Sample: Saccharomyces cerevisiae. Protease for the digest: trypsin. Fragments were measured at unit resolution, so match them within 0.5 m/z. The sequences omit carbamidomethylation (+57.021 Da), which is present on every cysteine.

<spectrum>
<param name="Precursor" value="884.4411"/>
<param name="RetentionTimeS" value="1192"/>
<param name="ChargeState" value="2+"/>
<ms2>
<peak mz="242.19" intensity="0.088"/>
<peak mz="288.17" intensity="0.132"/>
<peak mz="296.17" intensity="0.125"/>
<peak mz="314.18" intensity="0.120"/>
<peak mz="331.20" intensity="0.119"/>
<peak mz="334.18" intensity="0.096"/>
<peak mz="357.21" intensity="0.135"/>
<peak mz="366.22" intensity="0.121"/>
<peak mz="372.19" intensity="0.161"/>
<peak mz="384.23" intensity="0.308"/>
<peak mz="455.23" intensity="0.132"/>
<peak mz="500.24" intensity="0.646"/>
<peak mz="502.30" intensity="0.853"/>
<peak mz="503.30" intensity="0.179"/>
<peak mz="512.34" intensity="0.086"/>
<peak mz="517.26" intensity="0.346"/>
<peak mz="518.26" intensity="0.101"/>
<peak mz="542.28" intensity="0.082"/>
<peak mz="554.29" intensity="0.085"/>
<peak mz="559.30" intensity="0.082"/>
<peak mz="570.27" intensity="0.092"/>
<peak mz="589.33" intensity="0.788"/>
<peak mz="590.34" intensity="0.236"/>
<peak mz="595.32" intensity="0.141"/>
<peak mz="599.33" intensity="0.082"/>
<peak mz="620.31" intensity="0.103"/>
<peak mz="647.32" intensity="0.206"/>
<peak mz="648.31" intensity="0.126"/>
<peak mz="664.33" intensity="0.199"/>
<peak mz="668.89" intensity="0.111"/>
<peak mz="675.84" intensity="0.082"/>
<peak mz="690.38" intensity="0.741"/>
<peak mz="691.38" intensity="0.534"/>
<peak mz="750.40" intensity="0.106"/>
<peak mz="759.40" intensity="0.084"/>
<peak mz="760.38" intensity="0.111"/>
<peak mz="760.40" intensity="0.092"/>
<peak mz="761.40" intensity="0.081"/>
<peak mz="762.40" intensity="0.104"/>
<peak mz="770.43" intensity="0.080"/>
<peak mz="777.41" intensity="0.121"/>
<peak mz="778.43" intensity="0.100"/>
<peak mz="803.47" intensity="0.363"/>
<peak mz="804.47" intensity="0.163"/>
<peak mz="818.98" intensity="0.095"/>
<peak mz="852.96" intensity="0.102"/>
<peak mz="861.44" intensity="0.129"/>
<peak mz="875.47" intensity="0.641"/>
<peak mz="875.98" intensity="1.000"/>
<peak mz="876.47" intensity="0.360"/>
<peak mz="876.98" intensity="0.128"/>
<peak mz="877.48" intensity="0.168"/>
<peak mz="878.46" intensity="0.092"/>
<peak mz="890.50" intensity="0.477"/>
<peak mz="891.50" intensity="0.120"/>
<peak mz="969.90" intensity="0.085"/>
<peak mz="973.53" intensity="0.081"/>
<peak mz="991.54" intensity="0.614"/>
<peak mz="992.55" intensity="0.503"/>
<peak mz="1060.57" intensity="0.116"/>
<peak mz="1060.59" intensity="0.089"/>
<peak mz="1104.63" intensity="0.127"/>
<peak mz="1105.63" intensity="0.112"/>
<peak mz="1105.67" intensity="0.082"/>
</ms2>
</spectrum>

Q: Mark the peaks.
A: 502.30 -> y4, 589.33 -> y5, 690.38 -> y6, 500.24 -> b5-NH3, 875.47 -> prec-H2O^2, 991.54 -> y9, 890.50 -> y8, 803.47 -> y7, 517.26 -> b5, 384.23 -> b4-H2O, 590.34 -> y5 M+1, 647.32 -> b6-NH3, 664.33 -> b6, 503.30 -> y4 M+1, 804.47 -> y7 M+1, 861.44 -> b8-NH3, 1104.63 -> y10, 777.41 -> b7, 314.18 -> b3-NH3, 891.50 -> y8 M+1, 331.20 -> b3, 1060.57 -> b10-H2O, 1105.63 -> y10 M+1, 760.38 -> b7-NH3, 518.26 -> b5 M+1, 759.40 -> b7-H2O, 973.53 -> y9-H2O

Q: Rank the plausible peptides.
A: QTTADFLTSITSPTER (very high, 99%)

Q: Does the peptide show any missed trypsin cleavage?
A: The peptide contains none.

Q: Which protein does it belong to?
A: ATP-dependent permease PDR15 (PDR15, Q04182), residues 422 to 437.

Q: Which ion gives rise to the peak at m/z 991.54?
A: The annotation at m/z 991.54 is y9, which stands for the last 9 residues (TSITSPTER), charge 1+.

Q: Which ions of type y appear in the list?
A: y4, y5, y6, y7, y8, y9 and y10.